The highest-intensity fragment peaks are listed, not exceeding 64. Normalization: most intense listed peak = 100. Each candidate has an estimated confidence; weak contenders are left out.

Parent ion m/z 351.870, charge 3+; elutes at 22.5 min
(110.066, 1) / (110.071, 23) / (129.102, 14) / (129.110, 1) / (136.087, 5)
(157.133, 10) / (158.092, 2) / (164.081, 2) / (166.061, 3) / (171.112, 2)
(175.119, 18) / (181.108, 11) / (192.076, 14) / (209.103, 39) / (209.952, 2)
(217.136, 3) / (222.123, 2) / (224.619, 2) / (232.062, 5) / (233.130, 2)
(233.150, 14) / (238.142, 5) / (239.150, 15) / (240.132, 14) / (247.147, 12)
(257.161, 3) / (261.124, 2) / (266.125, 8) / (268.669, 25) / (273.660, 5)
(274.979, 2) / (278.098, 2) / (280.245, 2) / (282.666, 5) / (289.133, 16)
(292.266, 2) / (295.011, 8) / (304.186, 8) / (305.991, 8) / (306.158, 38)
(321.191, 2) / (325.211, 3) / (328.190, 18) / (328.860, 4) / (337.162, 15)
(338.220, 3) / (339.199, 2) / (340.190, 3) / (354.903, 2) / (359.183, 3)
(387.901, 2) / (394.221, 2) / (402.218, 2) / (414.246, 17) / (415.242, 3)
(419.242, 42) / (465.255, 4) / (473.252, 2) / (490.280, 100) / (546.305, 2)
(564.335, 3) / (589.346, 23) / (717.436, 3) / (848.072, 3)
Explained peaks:
175.119  y1 +R
306.158  y2 +M
419.242  y3 +I
490.280  y4 +A
589.346  y5 +V
717.436  y6 +K
328.190  y8^3+ +HQ
209.103  b2 +AH
337.162  b3 +Q
465.255  b4 +K
233.130  b4^2+
282.666  b5^2+ +V
158.092  y1-NH3
289.133  y2-NH3
402.218  y3-NH3
473.252  y4-NH3
224.619  b4-NH3^2+
273.660  b5-H2O^2+
181.108  a2
171.112  VA internal
257.161  QK internal
266.125  HQ internal
394.221  HQK internal
110.071  Imm-H
Assignment: AHQKVAIMR
Confidence: 0.99
Other possibilities: n/a
PTMs: none
Calculated monoisotopic mass: 1052.5913 Da
Explained intensity: 62%
Backbone bonds with an ion: 8 of 8
Precursor neutral mass: 1052.588 Da

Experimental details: organism=Homo sapiens. The proteins underwent trypsin digestion. Frag. method: HCD.